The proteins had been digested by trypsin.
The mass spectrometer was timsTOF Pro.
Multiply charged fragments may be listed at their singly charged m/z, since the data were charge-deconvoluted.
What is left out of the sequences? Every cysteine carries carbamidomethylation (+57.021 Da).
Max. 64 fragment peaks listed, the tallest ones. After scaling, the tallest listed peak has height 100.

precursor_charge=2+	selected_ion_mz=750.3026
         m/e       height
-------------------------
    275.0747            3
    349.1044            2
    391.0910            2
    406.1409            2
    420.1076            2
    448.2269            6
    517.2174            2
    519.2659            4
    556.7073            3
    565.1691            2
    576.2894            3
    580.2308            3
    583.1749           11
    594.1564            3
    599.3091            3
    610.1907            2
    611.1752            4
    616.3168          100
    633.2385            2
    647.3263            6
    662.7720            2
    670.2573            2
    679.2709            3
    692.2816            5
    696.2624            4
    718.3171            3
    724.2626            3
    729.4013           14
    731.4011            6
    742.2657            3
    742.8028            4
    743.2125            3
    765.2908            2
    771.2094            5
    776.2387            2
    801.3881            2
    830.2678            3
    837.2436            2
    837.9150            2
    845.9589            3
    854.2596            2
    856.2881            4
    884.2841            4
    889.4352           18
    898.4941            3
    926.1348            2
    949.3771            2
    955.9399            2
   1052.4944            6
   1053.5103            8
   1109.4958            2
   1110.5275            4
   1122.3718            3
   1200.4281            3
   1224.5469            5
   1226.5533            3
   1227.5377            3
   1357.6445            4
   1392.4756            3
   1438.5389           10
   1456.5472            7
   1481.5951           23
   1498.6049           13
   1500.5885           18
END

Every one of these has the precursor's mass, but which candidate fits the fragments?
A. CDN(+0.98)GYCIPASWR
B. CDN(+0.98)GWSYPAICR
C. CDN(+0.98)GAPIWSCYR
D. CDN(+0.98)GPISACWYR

Candidate A. The number of matched b and y ions is 11 for A, 7 for B, 3 for C and 3 for D.

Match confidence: 99%
Assigned peaks:
b3: 391.0910
y3: 448.2269
y4: 519.2659
b5-NH3: 594.1564
b5: 611.1752
y5: 616.3168
y6: 729.4013
a6: 743.2125
b6: 771.2094
a7: 856.2881
b7: 884.2841
y7: 889.4352
y8: 1052.4944
b10-NH3: 1122.3718
y10: 1224.5469